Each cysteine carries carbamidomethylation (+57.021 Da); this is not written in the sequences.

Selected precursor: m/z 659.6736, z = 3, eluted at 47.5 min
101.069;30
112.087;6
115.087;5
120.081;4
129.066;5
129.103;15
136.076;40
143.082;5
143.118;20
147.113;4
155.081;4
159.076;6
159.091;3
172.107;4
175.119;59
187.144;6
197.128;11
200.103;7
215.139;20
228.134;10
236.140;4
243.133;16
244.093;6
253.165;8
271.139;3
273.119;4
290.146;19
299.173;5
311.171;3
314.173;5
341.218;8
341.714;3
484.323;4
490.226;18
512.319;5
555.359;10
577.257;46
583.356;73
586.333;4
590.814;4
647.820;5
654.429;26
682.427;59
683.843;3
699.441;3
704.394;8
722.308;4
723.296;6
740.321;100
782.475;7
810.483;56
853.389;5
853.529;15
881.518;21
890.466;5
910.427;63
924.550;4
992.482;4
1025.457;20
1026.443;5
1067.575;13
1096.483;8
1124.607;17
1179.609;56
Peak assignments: imm(Q) 101.069, imm(R-NH3) 112.087, AA-CO internal 115.087, imm(Y) 136.076, AA internal 143.082, SA internal 159.076, QA-CO internal 172.107, y1 175.119, QA internal 200.103, EL-CO internal 215.139, VQ internal 228.134, EL internal 243.133, AN(deam)G internal 244.093, b2-NH3 253.165, QAA internal 271.139, y2-NH3 273.119, y2 290.146, AVQ internal 299.173, ELA internal 314.173, b6++ 341.714, a4 484.323, y4 490.226, b4 512.319, a5 555.359, y5 577.257, b5 583.356, a6 654.429, b6 682.427, y6-H2O 722.308, y6-NH3 723.296, y6 740.321, b7 810.483, a8 853.529, b8 881.518, y8 910.427, y9 1025.457, b10 1067.575, y10 1096.483, b11 1124.607
Peptide call: IRELAVQAAN(deam)GIYSAEDR
P(correct): 0.50
Other contenders: LRELAVQAAN(deam)GIYSAEDR, 0.50
Neutral mass: 1975.999 Da

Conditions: Experimental condition: material: cell pellet. Enzymatic digestion was performed using trypsin. Acquired on Q Exactive.